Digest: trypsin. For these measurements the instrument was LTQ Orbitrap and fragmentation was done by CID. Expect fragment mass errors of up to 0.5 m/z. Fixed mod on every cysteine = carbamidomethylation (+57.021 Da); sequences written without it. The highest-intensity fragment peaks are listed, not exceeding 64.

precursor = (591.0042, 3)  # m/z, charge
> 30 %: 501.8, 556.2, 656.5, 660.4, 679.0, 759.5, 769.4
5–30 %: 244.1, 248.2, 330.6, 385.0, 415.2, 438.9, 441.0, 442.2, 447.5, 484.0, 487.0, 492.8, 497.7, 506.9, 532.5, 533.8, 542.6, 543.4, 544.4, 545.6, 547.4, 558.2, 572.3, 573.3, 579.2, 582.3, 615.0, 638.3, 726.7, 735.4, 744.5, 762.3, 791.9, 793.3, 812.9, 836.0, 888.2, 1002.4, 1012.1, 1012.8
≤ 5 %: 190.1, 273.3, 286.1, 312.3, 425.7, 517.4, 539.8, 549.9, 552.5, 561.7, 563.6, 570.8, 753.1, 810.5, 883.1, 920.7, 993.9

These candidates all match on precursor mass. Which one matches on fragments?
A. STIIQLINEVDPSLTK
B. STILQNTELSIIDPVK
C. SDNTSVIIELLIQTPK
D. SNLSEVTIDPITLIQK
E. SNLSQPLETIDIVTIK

A, namely STIIQLINEVDPSLTK. Count the b and y ions that match: 20 for A, 9 for B, 2 for C, 2 for D and 1 for E.

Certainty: very strong
Assignments:
- 248.2: y2
- 273.3: y5(2+)
- 415.2: b4
- 501.8: y9(2+)
- 506.9: b9(2+)
- 543.4: b5
- 545.6: y5
- 547.4: b10-18(2+)
- 556.2: b10(2+)
- 558.2: y10(2+)
- 615.0: y11(2+)
- 638.3: b6-18
- 656.5: b6
- 660.4: y6
- 679.0: y12(2+)
- 735.4: y13(2+)
- 759.5: y7
- 769.4: b7
- 791.9: y14(2+)
- 812.9: b15(2+)
- 1002.4: y9
- 1012.8: b9